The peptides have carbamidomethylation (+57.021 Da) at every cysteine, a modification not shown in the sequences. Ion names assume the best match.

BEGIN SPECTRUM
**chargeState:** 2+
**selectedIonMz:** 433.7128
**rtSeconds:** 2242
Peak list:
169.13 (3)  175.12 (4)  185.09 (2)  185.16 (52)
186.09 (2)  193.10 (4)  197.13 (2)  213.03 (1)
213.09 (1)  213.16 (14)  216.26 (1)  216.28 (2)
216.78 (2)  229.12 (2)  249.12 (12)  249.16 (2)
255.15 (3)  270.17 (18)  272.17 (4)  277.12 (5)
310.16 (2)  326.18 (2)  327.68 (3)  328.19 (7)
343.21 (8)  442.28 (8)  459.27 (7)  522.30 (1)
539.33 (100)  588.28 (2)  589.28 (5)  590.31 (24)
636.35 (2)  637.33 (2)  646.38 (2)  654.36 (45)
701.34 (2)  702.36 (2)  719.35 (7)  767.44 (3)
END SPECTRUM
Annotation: 175.12 [y1]; 459.27 [y4]; 590.31 [y5]; 719.35 [y6]; 277.12 [b2]; 701.34 [y6-18]; 249.12 [a2]
Possible peptides:
  FEMGQVR, 99%
Modified residues: none
Chemical formula: C37H59N11O11S
Monoisotopic mass: 865.4116 Da
Precursor mass error: -0.7 ppm
Intensity explained: 16%
Taxon: Bos taurus
Measured neutral mass: 865.411 Da
Residues the ladder does not order: G4-V6
Apparently also in the isolation window: VIDPVAPR (2+), giving 213.16 [b2]; 272.17 [y2]; 328.19 [b3]; 343.21 [y3]; 442.28 [y4]; 539.33 [y5]; 654.36 [y6]; 767.44 [y7]

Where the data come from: Derived from Bos taurus. Conditions of this sample: material: testes parenchyma. Proteolysis: trypsin. Mass spectrometer: Q Exactive. Fragmentation method: HCD.